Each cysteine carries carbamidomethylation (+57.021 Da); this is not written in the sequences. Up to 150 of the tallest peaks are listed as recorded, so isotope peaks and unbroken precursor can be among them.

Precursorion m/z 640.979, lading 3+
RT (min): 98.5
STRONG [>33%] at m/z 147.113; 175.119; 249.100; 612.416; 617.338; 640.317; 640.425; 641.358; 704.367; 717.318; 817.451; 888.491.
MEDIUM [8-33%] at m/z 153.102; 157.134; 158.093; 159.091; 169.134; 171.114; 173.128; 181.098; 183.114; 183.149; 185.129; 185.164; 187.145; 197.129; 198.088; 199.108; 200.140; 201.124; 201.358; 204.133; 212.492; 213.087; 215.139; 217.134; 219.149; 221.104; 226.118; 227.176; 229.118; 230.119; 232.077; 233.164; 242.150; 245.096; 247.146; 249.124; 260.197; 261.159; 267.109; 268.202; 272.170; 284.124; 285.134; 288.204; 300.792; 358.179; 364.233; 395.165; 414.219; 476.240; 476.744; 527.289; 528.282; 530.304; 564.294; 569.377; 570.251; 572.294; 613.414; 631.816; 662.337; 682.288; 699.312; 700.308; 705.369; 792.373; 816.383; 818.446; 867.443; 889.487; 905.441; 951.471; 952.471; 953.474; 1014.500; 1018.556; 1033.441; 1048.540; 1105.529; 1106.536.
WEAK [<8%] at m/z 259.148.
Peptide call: PDATQGFVGCALSSNIQR (very strong)
Modified residues: only the fixed ones
Chemical formula: C80H129N25O28S
Intensity explained: 26%
Bond coverage: 11 of 17
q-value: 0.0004
Termini: one end was not made by the enzyme
Labelled peaks: y6 at 704.367; y7 at 817.451; y1 at 175.119; y5 at 617.338; y8 at 888.491; b7 at 717.318; y6 isotope at 705.369; b6 at 570.251; b2 at 213.087; b8 at 816.383; b3 at 284.124; y8 isotope at 889.487; b7-18 at 699.312; y1-17 at 158.093; b10 at 1033.441; y4 at 530.304

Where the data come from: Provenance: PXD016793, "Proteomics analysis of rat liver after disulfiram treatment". The sample was prepared from Rattus norvegicus. Recorded for this sample: strain: Sprague-Dawley; material: liver; treatment: none (standard diet alone); dose: 0 mg/kg body weight; medium: standard diet; time: 12 weeks. Proteolysis: trypsin. Acquired on Q Exactive with HCD.